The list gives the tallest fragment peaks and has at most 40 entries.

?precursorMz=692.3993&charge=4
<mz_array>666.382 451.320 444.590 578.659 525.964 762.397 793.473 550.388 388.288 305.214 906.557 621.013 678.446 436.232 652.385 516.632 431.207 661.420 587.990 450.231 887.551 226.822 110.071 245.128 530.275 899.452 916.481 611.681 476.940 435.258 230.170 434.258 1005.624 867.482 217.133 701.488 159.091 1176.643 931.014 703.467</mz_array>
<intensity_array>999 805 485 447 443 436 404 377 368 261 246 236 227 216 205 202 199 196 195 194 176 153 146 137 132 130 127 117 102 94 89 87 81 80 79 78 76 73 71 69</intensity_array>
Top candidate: [TMTpro]-EVNDHK[TMTpro]PFWVIDQVK[TMTpro]
Estimated probability: 0.99
Next best: none found
Modified residues: a TMTpro tag on the N-terminus, a TMTpro tag on K6 and a TMTpro tag on K15 | Molecular formula: C110[13C]21H203N25[15N]6O33 | Theoretical neutral mass: 2765.5686 Da | Precursor mass error: -0.2 ppm | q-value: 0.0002 | Residues the ladder does not order: V2-D4
Annotated peaks: 110.071: immonium H | 159.091: immonium W | 217.133: int. PF-CO | 245.128: int. PF | 305.214: cleaved tag | 431.207: int. PFW | 434.258: b1 | 444.590: b6+++ | 450.231: b5++ | 451.320: y1 | 476.940: b7+++ | 525.964: b8+++ | 530.275: int. PFWV | 550.388: y2 | 587.990: b9+++ | 621.013: b10+++ | 661.420: y3-NH3 | 666.382: b6++ | 678.446: y3 | 762.397: b4 | 793.473: y4 | 899.452: b5 | 906.557: y5 | 931.014: b10++ | 1005.624: y6

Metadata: The sample was digested using trypsin. Spectrometer: Orbitrap Fusion Lumos.